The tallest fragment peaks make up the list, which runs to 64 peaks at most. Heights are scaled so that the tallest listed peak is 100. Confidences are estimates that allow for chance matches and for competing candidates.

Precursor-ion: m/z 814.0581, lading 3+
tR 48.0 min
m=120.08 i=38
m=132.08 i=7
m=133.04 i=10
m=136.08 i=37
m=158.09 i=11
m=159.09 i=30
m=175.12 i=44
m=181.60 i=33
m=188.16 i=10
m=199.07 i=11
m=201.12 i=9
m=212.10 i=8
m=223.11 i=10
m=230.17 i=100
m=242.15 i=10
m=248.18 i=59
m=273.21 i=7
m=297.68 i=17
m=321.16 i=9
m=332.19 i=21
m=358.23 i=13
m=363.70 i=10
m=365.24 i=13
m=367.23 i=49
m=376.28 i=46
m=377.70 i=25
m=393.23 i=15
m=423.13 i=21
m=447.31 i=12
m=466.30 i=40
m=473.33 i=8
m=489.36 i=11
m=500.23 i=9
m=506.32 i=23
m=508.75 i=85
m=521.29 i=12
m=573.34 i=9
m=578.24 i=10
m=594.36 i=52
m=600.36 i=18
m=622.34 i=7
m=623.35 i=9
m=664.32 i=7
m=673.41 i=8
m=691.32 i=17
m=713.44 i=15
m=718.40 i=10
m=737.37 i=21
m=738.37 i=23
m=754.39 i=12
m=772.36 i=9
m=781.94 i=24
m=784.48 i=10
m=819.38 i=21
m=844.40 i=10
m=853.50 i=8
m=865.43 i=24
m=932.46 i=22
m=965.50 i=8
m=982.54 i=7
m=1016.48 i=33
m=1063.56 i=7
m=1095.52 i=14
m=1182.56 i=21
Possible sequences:
1. (+229.16)-HVQC(+57.02)FDLESYLQLNC(+57.02)ER | 99%
Modified residues: a TMT 6/10/11-plex tag on the N-terminus, carbamidomethylation on C4 and carbamidomethylation on C15
Molecular formula: C102[13C]4H163N28[15N]O33S2
Error: +0.4 ppm
Matched intensity: 55%
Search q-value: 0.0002
Organism: Rattus norvegicus
Residues whose order the peaks leave open: F5-D6, L7-E8, N14-E16
Peak identities:
120.08	imm. F
133.04	imm. C(cam)
136.08	imm. Y
158.09	y1-NH3
175.12	y1
230.17	intact tag
242.15	int LQ
297.68	b3++
367.23	b1
377.70	b4++
423.13	int C(+57.02)FD
466.30	b2
500.23	b6-NH3++
508.75	b6++
578.24	y4
594.36	b3
664.32	b9-H2O++
691.32	y5
737.37	b4-NH3
754.39	b4
819.38	y6
932.46	y7
1016.48	b6
1095.52	y8
1182.56	y9

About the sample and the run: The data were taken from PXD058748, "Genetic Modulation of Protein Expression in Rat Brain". Sample species: Rattus norvegicus. The sample: material: whole brain. Digestion protease: trypsin. Spectra were recorded on Orbitrap Fusion using HCD fragmentation.